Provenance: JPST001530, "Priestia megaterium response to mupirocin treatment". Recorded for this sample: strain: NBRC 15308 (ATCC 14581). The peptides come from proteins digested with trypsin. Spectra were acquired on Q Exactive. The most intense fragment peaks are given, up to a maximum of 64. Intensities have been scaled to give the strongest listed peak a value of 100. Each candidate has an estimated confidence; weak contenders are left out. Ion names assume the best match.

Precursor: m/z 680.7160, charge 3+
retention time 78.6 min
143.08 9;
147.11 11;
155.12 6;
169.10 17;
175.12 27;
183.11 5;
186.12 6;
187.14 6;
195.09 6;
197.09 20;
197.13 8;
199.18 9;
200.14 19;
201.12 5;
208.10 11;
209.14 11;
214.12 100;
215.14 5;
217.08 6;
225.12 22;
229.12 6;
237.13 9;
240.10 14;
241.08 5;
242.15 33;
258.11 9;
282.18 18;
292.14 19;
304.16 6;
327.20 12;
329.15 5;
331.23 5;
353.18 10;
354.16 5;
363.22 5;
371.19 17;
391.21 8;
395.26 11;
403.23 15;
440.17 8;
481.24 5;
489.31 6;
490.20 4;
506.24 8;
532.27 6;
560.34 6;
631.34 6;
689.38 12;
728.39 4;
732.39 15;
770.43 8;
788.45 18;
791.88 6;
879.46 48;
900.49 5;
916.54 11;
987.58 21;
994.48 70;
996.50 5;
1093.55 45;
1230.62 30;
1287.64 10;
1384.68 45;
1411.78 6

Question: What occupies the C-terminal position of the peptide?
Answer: That is lysine (K).

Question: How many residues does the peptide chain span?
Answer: 19 residues in total.

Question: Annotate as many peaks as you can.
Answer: y1 +K (147.11) | y3 +AL (331.23) | y5 +AS (489.31) | y6 +A (560.34) | y7 +E (689.38) | y8 +V (788.45) | y9 +K (916.54) | y10 +A (987.58) | b2 +LQ (242.15) | b3 +E (371.19) | y4-NH3++ (201.12) | y14-NH3 (1411.78) | b2-NH3 (225.12) | b3-H2O (353.18) | b3-NH3 (354.16) | b13-NH3++ (732.39) | internal QEA (329.15)

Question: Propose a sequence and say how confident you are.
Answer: LQELQQEAIAKVEAASALK
Confidence in the match: 0.99